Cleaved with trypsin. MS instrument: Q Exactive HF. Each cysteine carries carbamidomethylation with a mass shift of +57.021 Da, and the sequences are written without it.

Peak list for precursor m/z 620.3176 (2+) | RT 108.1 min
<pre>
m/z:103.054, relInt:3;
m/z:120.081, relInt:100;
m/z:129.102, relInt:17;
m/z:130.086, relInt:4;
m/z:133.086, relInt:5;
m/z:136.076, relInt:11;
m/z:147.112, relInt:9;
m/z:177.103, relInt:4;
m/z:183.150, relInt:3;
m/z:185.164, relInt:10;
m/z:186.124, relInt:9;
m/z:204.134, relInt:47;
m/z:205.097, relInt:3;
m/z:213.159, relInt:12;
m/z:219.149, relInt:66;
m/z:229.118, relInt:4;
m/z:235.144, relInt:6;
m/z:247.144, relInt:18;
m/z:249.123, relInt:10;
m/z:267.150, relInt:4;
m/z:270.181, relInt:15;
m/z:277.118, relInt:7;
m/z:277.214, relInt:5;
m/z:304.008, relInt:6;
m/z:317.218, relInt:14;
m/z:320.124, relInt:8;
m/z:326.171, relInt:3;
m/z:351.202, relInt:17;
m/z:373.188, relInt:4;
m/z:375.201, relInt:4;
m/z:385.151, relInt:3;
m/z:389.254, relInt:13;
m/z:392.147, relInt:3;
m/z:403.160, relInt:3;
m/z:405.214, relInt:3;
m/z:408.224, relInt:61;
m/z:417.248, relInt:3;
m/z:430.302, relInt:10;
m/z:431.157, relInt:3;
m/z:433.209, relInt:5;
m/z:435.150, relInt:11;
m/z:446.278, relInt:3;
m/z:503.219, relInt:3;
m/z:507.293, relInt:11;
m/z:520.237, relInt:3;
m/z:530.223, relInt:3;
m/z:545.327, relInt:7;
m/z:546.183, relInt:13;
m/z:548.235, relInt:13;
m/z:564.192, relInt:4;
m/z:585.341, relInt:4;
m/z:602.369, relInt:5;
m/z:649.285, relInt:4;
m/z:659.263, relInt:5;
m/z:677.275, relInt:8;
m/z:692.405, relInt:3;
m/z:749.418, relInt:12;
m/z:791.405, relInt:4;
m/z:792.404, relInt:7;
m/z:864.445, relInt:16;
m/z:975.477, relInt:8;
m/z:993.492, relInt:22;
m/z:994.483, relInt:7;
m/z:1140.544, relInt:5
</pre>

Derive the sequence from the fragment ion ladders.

The precursor at m/z 620.3176 with charge 2+ has a neutral mass of 1238.621 Da.

Stepping through the y ions from the C-terminus, beginning from water plus a proton (19.018):
y1 147.112: +128.094 = K
y2 204.134: +57.022 = G
y3 317.218: +113.084 = L/I
y4 430.302: +113.084 = L/I
y5 545.327: +115.025 = D
y7 749.418: +204.091 = possibly F + G (order not shown)
y8 864.445: +115.027 = D
y9 993.492: +129.047 = E
Last y -> MH+ (whole peptide): 246.14 = possibly F + V (order not shown)

With a proton (1.007) as the starting point, the b ladder from the N-terminus reads:
b2 247.144: +246.137 = possibly F + V (order not shown)
b? 548.235: +301.091 = possibly D + W (order not shown)

Joining the ladders at b 548.235 and y 749.418: 57.02 = G
Joining the ladders at b 548.235 and y 545.327: 147.07 = F

These singly charged ions give only part of the sequence: <gap 246.137>EDGFDLLGK. Each L may be isoleucine.

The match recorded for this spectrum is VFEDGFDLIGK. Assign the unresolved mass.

Gap 246.137 -> VF (246.137)
Peptide mass: 1238.618 Da (calculated).

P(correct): 0.99
Peak labels: 147.112 -> y1; 204.134 -> y2; 317.218 -> y3; 430.302 -> y4; 545.327 -> y5; 749.418 -> y7; 864.445 -> y8; 993.492 -> y9; 247.144 -> b2; 548.235 -> b5; 129.102 -> y1-18; 130.086 -> y1-17; 186.124 -> y2-18; 975.477 -> y9-18; 530.223 -> b5-18; 219.149 -> a2; 520.237 -> a5; 177.103 -> internal GF-28; 205.097 -> internal GF; 229.118 -> internal DL; 249.123 -> internal FE-28; 277.118 -> internal FE; 320.124 -> internal DGF; 392.147 -> internal FED; 433.209 -> internal GFDL; 435.150 -> internal DGFD; 120.081 -> F immonium